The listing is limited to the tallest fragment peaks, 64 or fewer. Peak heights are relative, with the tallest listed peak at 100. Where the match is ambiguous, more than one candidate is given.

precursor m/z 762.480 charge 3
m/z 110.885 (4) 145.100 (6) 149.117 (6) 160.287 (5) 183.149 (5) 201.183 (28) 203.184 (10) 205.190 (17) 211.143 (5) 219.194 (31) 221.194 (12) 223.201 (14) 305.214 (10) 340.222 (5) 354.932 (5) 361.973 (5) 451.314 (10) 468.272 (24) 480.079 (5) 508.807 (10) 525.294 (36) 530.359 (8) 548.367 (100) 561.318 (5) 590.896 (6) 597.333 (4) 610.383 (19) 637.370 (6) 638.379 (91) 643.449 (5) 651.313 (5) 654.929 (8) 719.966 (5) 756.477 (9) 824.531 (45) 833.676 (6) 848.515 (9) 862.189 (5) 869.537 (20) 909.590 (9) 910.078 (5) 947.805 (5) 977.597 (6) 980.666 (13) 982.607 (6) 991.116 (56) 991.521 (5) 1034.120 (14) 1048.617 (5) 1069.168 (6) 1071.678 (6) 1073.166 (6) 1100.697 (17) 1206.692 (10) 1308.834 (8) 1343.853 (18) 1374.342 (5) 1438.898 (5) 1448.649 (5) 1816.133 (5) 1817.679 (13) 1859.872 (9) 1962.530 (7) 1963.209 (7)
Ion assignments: 305.214 [whole tag] | 340.222 [int IP[+15.9949]L] | 451.314 [y1] | 468.272 [b1] | 525.294 [b2] | 530.359 [y2-H2O] | 548.367 [y2] | 590.896 [y5^2+] | 610.383 [a3] | 638.379 [b3] | 654.929 [y7^2+] | 756.477 [prec-H2O^3+] | 824.531 [y10^2+] | 869.537 [b11^2+] | 909.590 [y12^2+] | 910.078 [y12^2+ isotope] | 977.597 [b6] | 980.666 [y3] | 1206.692 [b9] | 1308.834 [y7]
Matches:
- [+304.2054]-YGIP[+15.9949]LLGATVK[+304.2054]PK[+304.2054] (confident)
Modified residues: an iTRAQ 8-plex tag on the N-terminus, oxidation on P4, an iTRAQ 8-plex tag on K11 and an iTRAQ 8-plex tag on K13 | Theoretical neutral mass: 2284.4287 Da | Share of listed intensity explained: 51% | Neutral mass: 2284.418 Da | Stretches of unproven order: P4-L6, G7-A8

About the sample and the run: Material from Phaeodactylum tricornutum was analysed. Experimental condition: material: cells; fraction: fraction 1. The mass spectrometer was LTQ Orbitrap Velos.